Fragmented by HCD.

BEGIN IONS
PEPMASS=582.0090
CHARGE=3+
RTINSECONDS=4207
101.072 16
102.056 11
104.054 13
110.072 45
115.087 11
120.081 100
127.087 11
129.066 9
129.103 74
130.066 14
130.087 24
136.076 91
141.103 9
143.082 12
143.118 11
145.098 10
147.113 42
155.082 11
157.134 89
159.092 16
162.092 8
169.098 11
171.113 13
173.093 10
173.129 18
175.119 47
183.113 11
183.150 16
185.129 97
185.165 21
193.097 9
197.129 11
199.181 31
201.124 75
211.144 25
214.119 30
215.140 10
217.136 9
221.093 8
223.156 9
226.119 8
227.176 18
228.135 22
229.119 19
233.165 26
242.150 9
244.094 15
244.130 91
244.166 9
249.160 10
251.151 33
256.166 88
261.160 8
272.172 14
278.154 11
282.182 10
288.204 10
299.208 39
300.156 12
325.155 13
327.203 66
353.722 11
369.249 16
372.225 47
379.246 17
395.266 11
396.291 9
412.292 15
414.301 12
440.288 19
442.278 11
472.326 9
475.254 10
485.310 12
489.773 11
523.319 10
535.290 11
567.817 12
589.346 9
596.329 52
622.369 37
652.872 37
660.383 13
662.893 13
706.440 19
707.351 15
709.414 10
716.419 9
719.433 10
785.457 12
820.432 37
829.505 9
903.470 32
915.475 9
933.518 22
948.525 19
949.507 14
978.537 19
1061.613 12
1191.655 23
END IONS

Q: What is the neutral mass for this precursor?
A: 1743.005 Da, where the mass equals 3 times (m/z − 1.00728).

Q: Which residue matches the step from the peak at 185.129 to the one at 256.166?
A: Between the peaks lies a gap of 71.037, matching alanine (A), for which the residue mass is 71.037.

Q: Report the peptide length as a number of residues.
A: The peptide has 18 residues.

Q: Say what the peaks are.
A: 244.130 [y3 +PGA] | 372.225 [y4 +K] | 485.310 [y5 +I] | 622.369 [y6 +H] | 978.537 [y9 +DQI] | 489.773 [y9(2+)] | 567.817 [y11(2+) +GV] | 1191.655 [y12 +G] | 596.329 [y12(2+)] | 652.872 [y13(2+) +L] | 709.414 [y14(2+) +I] | 185.129 [b2 +LA] | 256.166 [b3 +A] | 327.203 [b4 +A] | 440.288 [b5 +I] | 129.066 [y2-H2O] | 226.119 [y3-H2O] | 157.134 [a2] | 299.208 [a4] | 412.292 [a5] | 214.119 [internal AAA] | 228.135 [internal LGG] | 369.249 [internal AAIL] | 379.246 [internal HIK] | 101.072 [imm(Q)] | 110.072 [imm(H)]

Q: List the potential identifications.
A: LAAAILGGVDQIHIKPGA, 99%

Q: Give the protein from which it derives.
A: rRNA 2'-O-methyltransferase fibrillarin (FBL, P22087), residues 144 to 161.

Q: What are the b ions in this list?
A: b2, b3, b4 and b5.

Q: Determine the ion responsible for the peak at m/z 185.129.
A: m/z 185.129 corresponds to b2, i.e. the first 2 residues (LA), charge 1+.

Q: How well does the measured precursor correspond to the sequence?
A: Calculated m/z 582.0087 implies an error of +0.5 ppm.